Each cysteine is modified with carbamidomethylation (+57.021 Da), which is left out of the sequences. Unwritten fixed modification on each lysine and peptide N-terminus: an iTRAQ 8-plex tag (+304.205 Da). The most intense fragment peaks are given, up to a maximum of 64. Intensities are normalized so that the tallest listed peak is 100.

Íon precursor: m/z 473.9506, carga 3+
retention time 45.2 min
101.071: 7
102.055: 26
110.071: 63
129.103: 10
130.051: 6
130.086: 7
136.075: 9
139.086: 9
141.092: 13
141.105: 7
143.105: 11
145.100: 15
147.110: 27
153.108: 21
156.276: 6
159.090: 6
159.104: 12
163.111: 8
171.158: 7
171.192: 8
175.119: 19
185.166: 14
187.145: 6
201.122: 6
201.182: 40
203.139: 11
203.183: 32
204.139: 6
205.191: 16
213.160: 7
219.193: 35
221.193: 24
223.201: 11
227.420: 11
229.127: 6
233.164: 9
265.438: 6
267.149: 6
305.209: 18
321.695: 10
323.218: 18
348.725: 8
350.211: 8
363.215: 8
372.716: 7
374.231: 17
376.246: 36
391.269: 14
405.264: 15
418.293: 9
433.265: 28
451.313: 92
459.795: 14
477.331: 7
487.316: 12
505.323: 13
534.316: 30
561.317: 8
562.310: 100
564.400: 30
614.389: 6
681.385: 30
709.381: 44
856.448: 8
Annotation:
451.313: y1
564.400: y2
376.246: b1
433.265: b2
562.310: b3
709.381: b4
856.448: b5
534.316: a3
681.385: a4
102.055: Imm-E
305.209: intact tag
Plausible peptides:
- AGEFFLK	confident
Modified residues: only the fixed ones
Calculated monoisotopic mass: 1418.8383 Da
Source protein: Lipoyl synthase, mitochondrial (LIAS, A0A452ENA8)
Protein positions: 355-361
Species: Capra hircus
Order not fixed by the main ion series: none

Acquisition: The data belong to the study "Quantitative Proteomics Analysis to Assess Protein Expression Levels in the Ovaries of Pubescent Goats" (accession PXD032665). Species of origin: Capra hircus. Conditions of this sample: strain: Anhui white goat; material: ovary; itraq mix: prepubertal and pubertal ovaries. Digestion: trypsin. Run on Q Exactive HF.